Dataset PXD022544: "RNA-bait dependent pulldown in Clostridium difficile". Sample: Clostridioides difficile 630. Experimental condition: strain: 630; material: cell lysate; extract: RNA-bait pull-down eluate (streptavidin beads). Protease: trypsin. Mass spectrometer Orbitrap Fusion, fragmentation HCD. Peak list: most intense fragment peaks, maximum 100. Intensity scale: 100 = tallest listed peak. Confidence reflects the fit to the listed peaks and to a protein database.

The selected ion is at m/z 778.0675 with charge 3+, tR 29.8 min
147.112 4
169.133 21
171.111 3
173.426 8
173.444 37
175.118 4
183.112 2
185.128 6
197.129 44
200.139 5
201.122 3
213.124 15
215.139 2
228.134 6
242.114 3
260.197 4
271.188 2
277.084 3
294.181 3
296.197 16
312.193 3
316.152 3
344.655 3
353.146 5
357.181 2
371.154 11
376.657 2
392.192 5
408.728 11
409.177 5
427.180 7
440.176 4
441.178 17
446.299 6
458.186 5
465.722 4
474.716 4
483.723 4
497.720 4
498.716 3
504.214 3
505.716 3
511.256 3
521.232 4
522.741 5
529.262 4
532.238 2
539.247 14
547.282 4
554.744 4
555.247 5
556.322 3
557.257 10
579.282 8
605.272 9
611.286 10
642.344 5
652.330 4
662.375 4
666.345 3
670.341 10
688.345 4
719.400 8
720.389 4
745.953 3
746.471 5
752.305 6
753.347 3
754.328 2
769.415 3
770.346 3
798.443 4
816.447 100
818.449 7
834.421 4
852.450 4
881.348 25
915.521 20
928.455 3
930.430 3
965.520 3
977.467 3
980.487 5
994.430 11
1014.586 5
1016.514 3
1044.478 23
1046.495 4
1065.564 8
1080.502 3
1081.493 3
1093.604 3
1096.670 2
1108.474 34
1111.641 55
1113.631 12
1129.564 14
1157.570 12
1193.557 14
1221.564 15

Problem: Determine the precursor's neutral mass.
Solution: (m/z − 1.00728) × 3 = 2331.181 Da.

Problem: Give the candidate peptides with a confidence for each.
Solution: ARETM[Oxidation]M[Oxidation]ELNIPVVPGSESVLK
ID confidence: very high, 99%

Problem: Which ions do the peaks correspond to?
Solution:
m/z 147.112: y1
m/z 260.197: y2
m/z 446.299: y4
m/z 662.375: y6
m/z 719.400: y7
m/z 816.447: y8
m/z 408.728: y8++
m/z 915.521: y9
m/z 1014.586: y10
m/z 1111.641: y11
m/z 556.322: y11++
m/z 605.272: b5
m/z 752.305: b6
m/z 376.657: b6++
m/z 881.348: b7
m/z 441.178: b7++
m/z 994.430: b8
m/z 497.720: b8++
m/z 1108.474: b9
m/z 554.744: b9++
m/z 1221.564: b10
m/z 611.286: b10++
m/z 215.139: y4-NH3++
m/z 798.443: y8-H2O
m/z 930.430: b8-CH4SO
m/z 1044.478: b9-CH4SO
m/z 1157.570: b10-CH4SO
m/z 169.133: PV-CO internal
m/z 197.129: PV internal
m/z 200.139: LN-CO internal
m/z 228.134: LN internal
m/z 242.114: PGS internal
m/z 277.084: M[Oxidation]E internal
m/z 296.197: PVV internal
m/z 316.152: ESV internal
m/z 371.154: PGSE internal
m/z 458.186: PGSES internal
m/z 504.214: M[Oxidation]ELN internal
m/z 557.257: PGSESV internal
m/z 555.247: b9++ isotope

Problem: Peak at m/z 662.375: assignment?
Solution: The ion y6 gives the peak at m/z 662.375; it corresponds to the last 6 residues (SESVLK), charge 1+.

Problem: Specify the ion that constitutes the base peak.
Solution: The peak at m/z 816.447 is assigned to y8, which represents the last 8 residues (PGSESVLK), charge 1+.

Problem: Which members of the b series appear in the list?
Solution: b5, b6, b7, b8, b9 and b10.